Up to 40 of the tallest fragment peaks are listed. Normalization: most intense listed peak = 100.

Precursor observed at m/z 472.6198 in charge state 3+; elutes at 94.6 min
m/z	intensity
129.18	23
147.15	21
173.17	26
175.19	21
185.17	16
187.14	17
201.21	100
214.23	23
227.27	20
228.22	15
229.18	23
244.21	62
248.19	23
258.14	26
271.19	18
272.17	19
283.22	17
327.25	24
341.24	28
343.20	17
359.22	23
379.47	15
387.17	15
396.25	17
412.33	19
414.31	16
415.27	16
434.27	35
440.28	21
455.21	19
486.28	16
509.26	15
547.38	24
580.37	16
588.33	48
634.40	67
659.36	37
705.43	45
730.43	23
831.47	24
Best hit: VNLIASLASLSVTK (confidence 0.99)
Formula: C63H114N16O20; Calculated mass: 1414.8395 Da; Mass error: -1.4 ppm; Share of listed intensity explained: 34%; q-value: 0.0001; Measured neutral mass: 1414.838 Da
Assignments:
147.15: y1
248.19: y2
434.27: y4
547.38: y5
634.40: y6
705.43: y7
659.36: y13(2+)
214.23: b2
327.25: b3
440.28: b4
580.37: b6-H2O
412.33: a4

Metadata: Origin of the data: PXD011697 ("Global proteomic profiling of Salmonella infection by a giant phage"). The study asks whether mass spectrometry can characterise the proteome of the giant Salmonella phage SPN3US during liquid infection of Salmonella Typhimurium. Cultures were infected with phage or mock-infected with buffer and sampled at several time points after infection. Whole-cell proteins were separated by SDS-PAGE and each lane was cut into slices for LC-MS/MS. Sample conditions: organism: Salmonella enterica serovar Typhimurium; material: cells; medium: M9CA medium with glucose. Protease for the digest: trypsin. Recorded on Orbitrap Fusion Lumos. Fragments were measured at unit resolution, so match them within 0.5 m/z.